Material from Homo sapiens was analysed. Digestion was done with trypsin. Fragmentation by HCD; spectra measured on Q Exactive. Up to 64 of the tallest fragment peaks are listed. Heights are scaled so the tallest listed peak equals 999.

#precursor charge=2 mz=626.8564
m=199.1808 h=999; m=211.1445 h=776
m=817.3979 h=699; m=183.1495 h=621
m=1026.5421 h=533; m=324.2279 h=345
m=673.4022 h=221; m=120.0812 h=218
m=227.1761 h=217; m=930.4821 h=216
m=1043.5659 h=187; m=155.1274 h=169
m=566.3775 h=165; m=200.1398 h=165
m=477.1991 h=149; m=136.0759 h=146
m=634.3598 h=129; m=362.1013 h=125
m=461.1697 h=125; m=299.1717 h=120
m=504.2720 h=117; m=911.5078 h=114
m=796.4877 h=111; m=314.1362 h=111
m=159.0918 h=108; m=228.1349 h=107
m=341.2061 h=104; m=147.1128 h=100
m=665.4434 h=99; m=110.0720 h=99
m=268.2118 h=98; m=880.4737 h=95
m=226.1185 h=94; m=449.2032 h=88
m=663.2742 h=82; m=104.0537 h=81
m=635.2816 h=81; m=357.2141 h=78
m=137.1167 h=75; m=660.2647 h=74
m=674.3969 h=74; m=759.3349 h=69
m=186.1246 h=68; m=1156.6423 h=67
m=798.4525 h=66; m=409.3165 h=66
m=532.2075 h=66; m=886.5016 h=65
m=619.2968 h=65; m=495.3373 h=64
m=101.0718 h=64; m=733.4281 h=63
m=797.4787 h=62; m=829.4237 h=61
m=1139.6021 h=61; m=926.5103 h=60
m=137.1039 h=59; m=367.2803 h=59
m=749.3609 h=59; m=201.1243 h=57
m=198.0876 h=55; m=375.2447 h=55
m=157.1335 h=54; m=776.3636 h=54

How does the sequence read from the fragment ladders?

At charge 2+, a precursor m/z of 626.8564 gives a neutral mass of 1251.698 Da.

The y ions, taken from the C-terminus, build up from water plus a proton (19.018):
y1 155.1274: +136.1096 = K(+8.01)
y2 268.2118: +113.0844 = L/I
y3 367.2803: +99.0685 = V
y4 495.3373: +128.0570 = Q
y5 566.3775: +71.0402 = A
y6 665.4434: +99.0659 = V
y7 796.4877: +131.0443 = M
y8 911.5078: +115.0201 = D
y9 1026.5421: +115.0343 = D
End of the y ladder to MH+: 226.16 = maybe L/I + L/I

Partial sequence: [gap 226.16]DDMVAQVLK(+8). Mass does not tell L from I, so L stands for either.

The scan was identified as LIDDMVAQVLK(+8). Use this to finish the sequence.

226.16 = LI (calculated 226.168)
Total: 1251.699 Da calculated, 1251.698 Da from the precursor.

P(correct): 0.99
Annotated peaks:
imm Q: 101.0718
imm M: 104.0537
y1-18: 137.1167
y1: 155.1274
a2: 199.1808
b2: 227.1761
y2: 268.2118
int. VAQ: 299.1717
int. DDM: 362.1013
y3: 367.2803
int. DDMV: 461.1697
y4: 495.3373
y5: 566.3775
y6: 665.4434
y7: 796.4877
y8: 911.5078
y9: 1026.5421